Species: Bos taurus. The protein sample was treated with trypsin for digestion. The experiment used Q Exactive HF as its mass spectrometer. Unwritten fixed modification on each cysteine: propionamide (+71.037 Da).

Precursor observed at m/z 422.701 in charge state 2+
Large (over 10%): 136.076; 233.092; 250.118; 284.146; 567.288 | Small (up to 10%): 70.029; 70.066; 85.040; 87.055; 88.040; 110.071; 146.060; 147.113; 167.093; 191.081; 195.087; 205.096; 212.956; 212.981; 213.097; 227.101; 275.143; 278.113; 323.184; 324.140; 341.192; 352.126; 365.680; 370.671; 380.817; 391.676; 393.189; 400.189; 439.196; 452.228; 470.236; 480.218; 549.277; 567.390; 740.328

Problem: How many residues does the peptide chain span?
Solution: It has 7 residues.

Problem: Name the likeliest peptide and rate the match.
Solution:
- NYPEGHK (0.99)

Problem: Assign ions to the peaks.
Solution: 250.12 = a2, 567.29 = y5, 136.08 = Imm-Y, 284.15 = y5 2+, 275.14 = y5-H2O 2+, 549.28 = y5-H2O, 341.19 = y3, 278.11 = b2, 195.09 = GH internal, 365.68 = y6 2+, 70.07 = Imm-P, 470.24 = y4, 167.09 = GH-CO internal, 147.11 = y1, 87.06 = a1, 323.18 = y3-H2O, 227.10 = PE internal, 110.07 = Imm-H, 452.23 = y4-H2O

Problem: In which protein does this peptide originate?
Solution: NADH dehydrogenase [ubiquinone] flavoprotein 2, mitochondrial (NDUFV2, P04394), residues 69 to 75 (not unique: other genes encoding it, 1).

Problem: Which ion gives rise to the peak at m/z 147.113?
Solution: m/z 147.113 represents y1, namely the last residue (K), charge 1+.